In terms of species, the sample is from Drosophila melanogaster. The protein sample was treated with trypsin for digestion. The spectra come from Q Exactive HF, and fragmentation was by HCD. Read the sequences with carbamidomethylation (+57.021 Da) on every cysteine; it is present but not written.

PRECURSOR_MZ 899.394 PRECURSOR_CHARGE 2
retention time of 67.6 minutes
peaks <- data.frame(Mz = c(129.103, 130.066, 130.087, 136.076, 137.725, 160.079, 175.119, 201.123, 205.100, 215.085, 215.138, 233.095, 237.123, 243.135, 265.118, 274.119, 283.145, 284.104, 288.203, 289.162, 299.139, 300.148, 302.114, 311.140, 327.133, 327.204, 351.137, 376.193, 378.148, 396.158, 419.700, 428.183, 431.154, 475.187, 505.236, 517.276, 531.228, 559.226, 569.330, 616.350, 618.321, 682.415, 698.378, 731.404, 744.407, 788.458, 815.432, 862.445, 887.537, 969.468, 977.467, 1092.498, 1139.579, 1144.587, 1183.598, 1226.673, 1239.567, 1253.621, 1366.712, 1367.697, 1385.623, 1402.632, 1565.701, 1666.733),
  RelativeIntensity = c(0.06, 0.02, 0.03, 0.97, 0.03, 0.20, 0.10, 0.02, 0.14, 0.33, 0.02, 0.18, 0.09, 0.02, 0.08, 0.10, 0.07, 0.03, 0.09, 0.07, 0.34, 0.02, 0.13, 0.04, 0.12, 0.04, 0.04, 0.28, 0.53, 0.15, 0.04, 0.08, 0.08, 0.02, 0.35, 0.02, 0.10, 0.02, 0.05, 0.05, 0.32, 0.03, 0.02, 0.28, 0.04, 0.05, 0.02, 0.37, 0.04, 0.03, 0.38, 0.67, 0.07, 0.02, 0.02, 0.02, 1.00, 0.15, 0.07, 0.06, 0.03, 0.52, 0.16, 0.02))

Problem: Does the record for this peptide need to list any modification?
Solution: None.

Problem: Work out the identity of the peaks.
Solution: 175.12 = y1; 289.16 = y3; 376.19 = y4; 505.24 = y5; 618.32 = y6; 731.40 = y7; 862.45 = y8; 977.47 = y9; 1092.50 = y10; 1239.57 = y11; 1402.63 = y12; 1565.70 = y13; 1666.73 = y14; 233.10 = b2; 396.16 = b3; 559.23 = b4; 215.09 = b2-H2O; 378.15 = b3-H2O; 205.10 = a2; 531.23 = a4; 215.14 = int(IE-CO); 237.12 = int(TY-CO); 243.14 = int(IE); 265.12 = int(TY); 283.15 = int(YF-CO); 299.14 = int(YY-CO); 311.14 = int(YF); 327.13 = int(YY); 428.18 = int(TYY); 475.19 = int(DDML); 136.08 = imm(Y)

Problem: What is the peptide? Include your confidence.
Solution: MTYYFDDMLIESGGR, 0.99

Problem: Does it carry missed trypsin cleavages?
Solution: Missed cleavages: none.

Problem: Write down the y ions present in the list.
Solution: y1, y3, y4, y5, y6, y7, y8, y9, y10, y11, y12, y13 and y14.

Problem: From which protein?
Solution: Protein Obscurin (Obsc, A8DYP0), residues 3004 to 3018.

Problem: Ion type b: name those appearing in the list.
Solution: b2, b3 and b4.